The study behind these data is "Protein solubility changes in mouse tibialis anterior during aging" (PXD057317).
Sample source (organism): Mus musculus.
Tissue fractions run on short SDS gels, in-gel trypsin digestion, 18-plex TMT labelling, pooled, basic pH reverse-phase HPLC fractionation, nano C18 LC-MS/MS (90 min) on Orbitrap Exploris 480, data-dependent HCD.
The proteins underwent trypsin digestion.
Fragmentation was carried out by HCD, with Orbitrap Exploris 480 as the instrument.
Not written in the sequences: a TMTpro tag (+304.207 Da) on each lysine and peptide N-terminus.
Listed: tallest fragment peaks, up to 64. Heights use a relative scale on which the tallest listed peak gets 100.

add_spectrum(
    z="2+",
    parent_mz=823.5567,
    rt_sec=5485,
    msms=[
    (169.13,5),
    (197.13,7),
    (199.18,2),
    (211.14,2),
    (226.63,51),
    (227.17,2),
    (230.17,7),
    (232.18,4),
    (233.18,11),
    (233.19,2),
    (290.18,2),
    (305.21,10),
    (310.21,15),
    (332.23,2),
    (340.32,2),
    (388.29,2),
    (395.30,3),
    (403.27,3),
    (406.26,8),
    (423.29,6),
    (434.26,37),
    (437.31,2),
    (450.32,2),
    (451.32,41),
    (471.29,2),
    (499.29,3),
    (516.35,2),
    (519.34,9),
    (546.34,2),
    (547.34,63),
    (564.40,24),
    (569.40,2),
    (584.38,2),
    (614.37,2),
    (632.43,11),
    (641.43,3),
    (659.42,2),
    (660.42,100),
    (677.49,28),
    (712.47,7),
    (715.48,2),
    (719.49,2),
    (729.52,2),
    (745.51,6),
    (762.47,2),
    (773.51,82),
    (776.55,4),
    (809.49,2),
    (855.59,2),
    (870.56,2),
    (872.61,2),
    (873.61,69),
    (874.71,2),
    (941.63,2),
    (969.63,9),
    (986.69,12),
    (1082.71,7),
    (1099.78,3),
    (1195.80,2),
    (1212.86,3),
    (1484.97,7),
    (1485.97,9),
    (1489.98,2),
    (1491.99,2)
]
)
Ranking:
  ELLLPVLIK 0.99
PTMs: only the fixed ones
Elemental formula: C67[13C]14H142N12[15N]4O18
Theoretical neutral mass: 1645.1039 Da
Cleavages seen: 8 of 8
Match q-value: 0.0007
Precursor neutral mass: 1645.099 Da
Ions assigned:
169.13 internal-PV-CO
197.13 internal-PV
199.18 internal-LL-CO
211.14 internal-LP
227.17 internal-LL
305.21 intact tag
310.21 internal-LPV
406.26 a1
423.29 internal-LLPV
434.26 b1
437.31 y5^2
451.32 y1
519.34 a2
547.34 b2
564.40 y2
632.43 a3
660.42 b3
677.49 y3
745.51 a4
773.51 b4
776.55 y4
870.56 b5
873.61 y5
941.63 a6
969.63 b6
986.69 y6
1082.71 b7
1099.78 y7
1195.80 b8
1212.86 y8